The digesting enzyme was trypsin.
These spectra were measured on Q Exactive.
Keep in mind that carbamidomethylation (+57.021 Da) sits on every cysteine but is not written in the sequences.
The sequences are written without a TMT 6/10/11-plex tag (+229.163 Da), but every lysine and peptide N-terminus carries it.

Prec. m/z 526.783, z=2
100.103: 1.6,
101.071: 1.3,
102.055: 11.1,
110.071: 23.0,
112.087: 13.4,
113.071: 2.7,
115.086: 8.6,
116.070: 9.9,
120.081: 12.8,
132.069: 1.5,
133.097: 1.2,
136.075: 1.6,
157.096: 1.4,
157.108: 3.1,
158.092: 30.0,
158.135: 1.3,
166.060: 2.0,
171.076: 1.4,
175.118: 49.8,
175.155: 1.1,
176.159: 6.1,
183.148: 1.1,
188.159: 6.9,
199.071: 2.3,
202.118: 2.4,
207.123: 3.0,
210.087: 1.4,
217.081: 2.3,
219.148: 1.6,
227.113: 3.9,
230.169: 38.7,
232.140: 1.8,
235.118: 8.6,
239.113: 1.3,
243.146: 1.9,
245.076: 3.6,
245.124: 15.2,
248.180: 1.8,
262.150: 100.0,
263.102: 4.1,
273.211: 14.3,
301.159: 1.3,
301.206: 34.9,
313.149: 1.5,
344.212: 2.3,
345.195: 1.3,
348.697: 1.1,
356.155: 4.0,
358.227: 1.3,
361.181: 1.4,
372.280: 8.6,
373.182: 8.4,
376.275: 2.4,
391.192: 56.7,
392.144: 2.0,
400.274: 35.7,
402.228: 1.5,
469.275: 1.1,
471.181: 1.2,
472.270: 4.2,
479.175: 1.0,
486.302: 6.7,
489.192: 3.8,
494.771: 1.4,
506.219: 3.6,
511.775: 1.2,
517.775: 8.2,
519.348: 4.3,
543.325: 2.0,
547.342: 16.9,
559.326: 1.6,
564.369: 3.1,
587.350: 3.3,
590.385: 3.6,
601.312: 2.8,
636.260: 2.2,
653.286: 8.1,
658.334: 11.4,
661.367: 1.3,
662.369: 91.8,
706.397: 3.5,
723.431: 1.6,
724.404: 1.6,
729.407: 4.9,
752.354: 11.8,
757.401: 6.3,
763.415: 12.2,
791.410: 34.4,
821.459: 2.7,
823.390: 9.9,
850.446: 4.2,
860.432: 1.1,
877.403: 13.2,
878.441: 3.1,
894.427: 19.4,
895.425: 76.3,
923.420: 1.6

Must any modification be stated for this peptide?
None to report.

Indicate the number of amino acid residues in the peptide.
7 amino acid residues.

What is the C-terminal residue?
Arginine [R].

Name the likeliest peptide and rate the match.
AVFDESR, probability 99%

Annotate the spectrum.
imm E 102.055; imm R-NH3 112.087; imm F 120.081; y1-H2O 157.108; y1-NH3 158.092; y1 175.118; internal ES-H2O 199.071; internal ES 217.081; intact tag 230.169; internal DE 245.076; y2-NH3 245.124; y2 262.150; internal FD 263.102; a1 273.211; b1 301.206; a2 372.280; y3-H2O 373.182; y3 391.192; internal FDE 392.144; b2 400.274; internal FDES 479.175; y4-NH3 489.192; y4 506.219; precursor-H2O 2+ 517.775; a3 519.348; b3 547.342; y5-NH3 636.260; y5 653.286; b4 662.369; y6 752.354; a5 763.415; b5 791.410; a6 850.446; b6-H2O 860.432; b6 878.441

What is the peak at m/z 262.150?
The ion at m/z 262.150 is y2, corresponding to the last 2 residues (SR), charge 1+.